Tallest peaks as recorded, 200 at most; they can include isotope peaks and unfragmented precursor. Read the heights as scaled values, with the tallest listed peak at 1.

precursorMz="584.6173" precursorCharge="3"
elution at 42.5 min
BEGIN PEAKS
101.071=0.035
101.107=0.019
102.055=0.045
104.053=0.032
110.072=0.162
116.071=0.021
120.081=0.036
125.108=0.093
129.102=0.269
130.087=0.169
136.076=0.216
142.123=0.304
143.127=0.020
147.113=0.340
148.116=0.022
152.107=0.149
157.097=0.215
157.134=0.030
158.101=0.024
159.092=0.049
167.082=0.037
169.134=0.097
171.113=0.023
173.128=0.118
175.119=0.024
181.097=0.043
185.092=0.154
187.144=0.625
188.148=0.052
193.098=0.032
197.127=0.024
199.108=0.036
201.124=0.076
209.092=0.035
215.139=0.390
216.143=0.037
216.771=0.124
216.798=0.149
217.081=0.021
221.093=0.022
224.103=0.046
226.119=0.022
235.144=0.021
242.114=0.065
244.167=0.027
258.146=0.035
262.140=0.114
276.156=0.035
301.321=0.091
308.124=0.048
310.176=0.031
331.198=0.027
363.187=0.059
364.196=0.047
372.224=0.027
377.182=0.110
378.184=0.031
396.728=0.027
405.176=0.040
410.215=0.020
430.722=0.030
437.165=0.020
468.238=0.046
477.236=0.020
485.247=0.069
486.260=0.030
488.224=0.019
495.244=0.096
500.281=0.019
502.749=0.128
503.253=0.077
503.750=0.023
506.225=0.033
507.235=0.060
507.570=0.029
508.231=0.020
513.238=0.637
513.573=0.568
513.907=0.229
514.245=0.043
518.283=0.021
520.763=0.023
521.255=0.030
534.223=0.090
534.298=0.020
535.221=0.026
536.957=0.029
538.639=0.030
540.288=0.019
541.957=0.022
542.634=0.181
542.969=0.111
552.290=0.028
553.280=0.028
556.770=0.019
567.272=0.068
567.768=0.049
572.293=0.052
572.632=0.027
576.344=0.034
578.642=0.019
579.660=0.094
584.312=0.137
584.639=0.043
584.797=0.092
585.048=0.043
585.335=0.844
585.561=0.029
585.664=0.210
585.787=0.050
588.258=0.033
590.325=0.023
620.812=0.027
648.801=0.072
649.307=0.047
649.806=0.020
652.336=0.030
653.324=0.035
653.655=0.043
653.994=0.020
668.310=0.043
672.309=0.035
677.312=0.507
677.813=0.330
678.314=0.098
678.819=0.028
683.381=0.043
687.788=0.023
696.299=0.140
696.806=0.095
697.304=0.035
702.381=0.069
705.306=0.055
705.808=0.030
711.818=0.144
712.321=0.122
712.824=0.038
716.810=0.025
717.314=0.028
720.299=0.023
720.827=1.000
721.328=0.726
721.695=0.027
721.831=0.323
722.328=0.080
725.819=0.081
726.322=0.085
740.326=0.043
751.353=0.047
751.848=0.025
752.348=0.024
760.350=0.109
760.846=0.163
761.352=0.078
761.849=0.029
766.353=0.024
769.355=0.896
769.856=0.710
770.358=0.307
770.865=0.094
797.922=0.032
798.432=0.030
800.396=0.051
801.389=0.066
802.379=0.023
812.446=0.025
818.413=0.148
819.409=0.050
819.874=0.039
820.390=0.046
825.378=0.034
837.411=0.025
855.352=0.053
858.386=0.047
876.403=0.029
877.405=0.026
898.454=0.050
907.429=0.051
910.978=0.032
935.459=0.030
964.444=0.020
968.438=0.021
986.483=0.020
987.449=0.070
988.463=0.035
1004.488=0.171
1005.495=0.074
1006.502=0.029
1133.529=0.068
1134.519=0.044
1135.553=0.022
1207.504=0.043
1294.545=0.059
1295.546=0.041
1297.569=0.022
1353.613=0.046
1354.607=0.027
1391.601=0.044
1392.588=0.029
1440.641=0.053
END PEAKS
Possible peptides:
1. LTPSGYEWGRQNTDK (99%)
Mods: none
Molecular formula: C76H114N22O26
Error: +1.5 ppm
Matched intensity: 64%
Backbone bonds with an ion: 12 of 14
From protein: Pre-mRNA-processing-splicing factor 8 (Prpf8, Q99PV0)
Protein positions: 2230-2244
Taxon: Mus musculus
Measured neutral mass: 1750.830 Da
Assignments: [(101.07, "Imm-Q"), (101.11, "Imm-K"), (102.06, "Imm-E"), (129.10, "y(1)-H2O+"), (130.09, "y(1)-NH3+"), (136.08, "Imm-Y"), (147.11, "y(1)+"), (148.12, "y(1)+ 13C"), (157.10, "int. PS-CO"), (158.10, "int. PS-CO 13C"), (159.09, "Imm-W"), (167.08, "int. PS-H2O"), (171.11, "int. TP-CO"), (181.10, "int. TP-H2O"), (185.09, "int. PS"), (187.14, "a(2)+"), (188.15, "a(2)+ 13C"), (193.10, "int. GY-CO"), (197.13, "b(2)-H2O+"), (199.11, "int. TP"), (215.14, "b(2)+"), (216.14, "b(2)+ 13C"), (217.08, "int. TD"), (221.09, "int. GY"), (224.10, "int. PSG-H2O"), (242.11, "int. PSG"), (262.14, "y(2)+"), (308.12, "int. SGY"), (363.19, "y(3)+"), (405.18, "int. PSGY"), (437.17, "int. SGYE"), (477.24, "y(4)+"), (502.75, "y(8)++"), (503.25, "y(8)++ 13C"), (503.75, "y(8)++ 13C2"), (513.24, "y(13)+++"), (513.57, "y(13)+++ 13C"), (513.91, "y(13)+++ 13C2"), (514.25, "y(13)+++ 13C3"), (534.22, "int. PSGYE"), (567.27, "y(9)++"), (588.26, "y(5)-NH3+"), (648.80, "y(10)++"), (649.31, "y(10)++ 13C"), (649.81, "y(10)++ 13C2"), (668.31, "y(11)-H2O++"), (677.31, "y(11)++"), (677.81, "y(11)++ 13C"), (678.31, "y(11)++ 13C2"), (678.82, "y(11)++ 13C3"), (711.82, "y(12)-H2O++"), (712.32, "y(12)-H2O++ 13C"), (712.82, "y(12)-H2O++ 13C2"), (720.30, "int. PSGYEW"), (720.83, "y(12)++"), (721.33, "y(12)++ 13C"), (721.83, "y(12)++ 13C2"), (722.33, "y(12)++ 13C3"), (760.35, "y(13)-H2O++"), (760.85, "y(13)-NH3++"), (761.35, "y(13)-NH3++ 13C"), (761.85, "y(13)-NH3++ 13C2"), (769.36, "y(13)++"), (769.86, "y(13)++ 13C"), (770.36, "y(13)++ 13C2"), (770.87, "y(13)++ 13C3"), (800.40, "y(7)-H2O+"), (801.39, "y(7)-NH3+"), (818.41, "y(7)+"), (819.41, "y(7)+ 13C"), (819.87, "y(14)++"), (986.48, "y(8)-H2O+"), (1004.49, "y(8)+"), (1005.50, "y(8)+ 13C"), (1006.50, "y(8)+ 13C2"), (1133.53, "y(9)+"), (1353.61, "y(11)+"), (1354.61, "y(11)+ 13C"), (1440.64, "y(12)+")]

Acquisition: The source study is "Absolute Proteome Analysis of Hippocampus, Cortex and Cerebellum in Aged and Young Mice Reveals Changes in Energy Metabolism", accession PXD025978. The analysed material came from Mus musculus. Conditions of this sample: strain: C57BL/10J; extract: SDS lysate, MED FASP LysC and trypsin digest. Digestion was done with trypsin. The instrument in this experiment was Q Exactive HF; ions were fragmented by HCD.